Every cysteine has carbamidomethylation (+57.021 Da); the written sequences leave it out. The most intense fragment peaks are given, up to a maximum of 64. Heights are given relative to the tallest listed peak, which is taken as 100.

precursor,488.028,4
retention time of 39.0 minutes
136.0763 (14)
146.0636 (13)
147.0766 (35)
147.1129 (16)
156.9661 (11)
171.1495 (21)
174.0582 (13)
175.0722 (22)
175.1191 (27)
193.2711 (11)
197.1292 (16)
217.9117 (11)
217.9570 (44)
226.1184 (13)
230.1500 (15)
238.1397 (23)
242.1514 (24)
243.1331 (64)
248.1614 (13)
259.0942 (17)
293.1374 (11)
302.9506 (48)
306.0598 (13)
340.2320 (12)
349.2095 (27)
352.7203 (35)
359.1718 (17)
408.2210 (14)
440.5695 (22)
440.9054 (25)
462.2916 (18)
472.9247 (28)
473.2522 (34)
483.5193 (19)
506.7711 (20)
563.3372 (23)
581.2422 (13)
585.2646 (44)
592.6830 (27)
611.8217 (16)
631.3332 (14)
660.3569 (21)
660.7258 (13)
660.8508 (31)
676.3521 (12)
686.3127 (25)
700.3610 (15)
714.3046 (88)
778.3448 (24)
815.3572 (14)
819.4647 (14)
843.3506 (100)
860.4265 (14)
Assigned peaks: 147.1129 -> y1+; 248.1614 -> y2+; 349.2095 -> y3+; 462.2916 -> y4+; 352.7203 -> y6++; 819.4647 -> y7+; 563.3372 -> y15+++; 175.0722 -> b2+; 230.1500 -> y2-H2O+; 147.0766 -> a2+; 483.5193 -> parent-H2O++++
First choice: SSSTKGKLELVDNKITTK [confident]
Matched intensity: 19% | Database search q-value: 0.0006 | From protein: Serine/threonine-protein kinase PRP4 homolog (PRP4K, Q13523) | Residues: 164-181 | Precursor neutral mass: 1948.083 Da

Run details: The sample comes from Homo sapiens. Protein cleavage by trypsin. Fragment spectra were generated by HCD and measured on Q Exactive HF.